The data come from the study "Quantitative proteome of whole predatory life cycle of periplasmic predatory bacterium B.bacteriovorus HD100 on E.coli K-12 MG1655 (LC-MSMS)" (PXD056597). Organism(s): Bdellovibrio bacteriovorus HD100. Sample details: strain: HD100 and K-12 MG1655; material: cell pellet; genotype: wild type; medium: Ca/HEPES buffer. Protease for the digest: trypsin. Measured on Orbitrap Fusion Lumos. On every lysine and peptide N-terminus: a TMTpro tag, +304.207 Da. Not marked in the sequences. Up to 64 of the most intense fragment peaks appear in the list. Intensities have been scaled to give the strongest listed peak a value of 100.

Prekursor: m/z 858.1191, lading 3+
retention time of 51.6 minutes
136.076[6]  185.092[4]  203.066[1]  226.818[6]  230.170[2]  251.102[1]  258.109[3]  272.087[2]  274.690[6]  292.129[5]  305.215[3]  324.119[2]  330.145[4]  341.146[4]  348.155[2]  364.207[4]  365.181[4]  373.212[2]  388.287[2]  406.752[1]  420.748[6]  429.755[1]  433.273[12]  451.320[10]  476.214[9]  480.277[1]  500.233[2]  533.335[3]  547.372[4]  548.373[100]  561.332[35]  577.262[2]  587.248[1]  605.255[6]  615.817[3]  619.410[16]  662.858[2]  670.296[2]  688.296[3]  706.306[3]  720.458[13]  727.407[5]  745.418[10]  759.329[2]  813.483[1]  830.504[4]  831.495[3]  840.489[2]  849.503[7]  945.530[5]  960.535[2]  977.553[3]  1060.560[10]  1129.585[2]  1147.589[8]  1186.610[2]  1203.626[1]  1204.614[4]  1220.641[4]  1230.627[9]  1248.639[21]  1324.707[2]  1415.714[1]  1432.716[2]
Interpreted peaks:
451.320 → y1
548.373 → y2
274.690 → y2++
619.410 → y3
720.458 → y4
849.503 → y5
977.553 → y6
1324.707 → y9
662.858 → y9++
433.273 → b1
561.332 → b2
745.418 → b4
945.530 → b6
1060.560 → b7
1147.589 → b8
1248.639 → b9
1432.716 → b11
831.495 → y5-H2O
960.535 → y6-NH3
480.277 → y6-H2O++
727.407 → b4-H2O
840.489 → b5-H2O
1129.585 → b8-H2O
1230.627 → b9-H2O
533.335 → a2
1220.641 → a9
185.092 → internal-PS
203.066 → internal-SD
251.102 → internal-SY
258.109 → internal-QE
292.129 → internal-YQ
330.145 → internal-PSY-H2O
348.155 → internal-PSY
476.214 → internal-PSYQ
500.233 → internal-PSISD
605.255 → internal-PSYQE
706.306 → internal-PSYQET
136.076 → immonium Y
305.215 → tag ion
Plausible peptides:
#1 QQPSISDSTPSYQETAPK: 99%
Molecular formula: C99[13C]14H180N24[15N]4O39
Mass error: +1.6 ppm
Cleavages seen: 14 of 17
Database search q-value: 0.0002
Taxon: Bdellovibrio bacteriovorus
Observed mass: 2571.335 Da
Order not shown by the fragments: P3-S4, I5-S6, P10-S11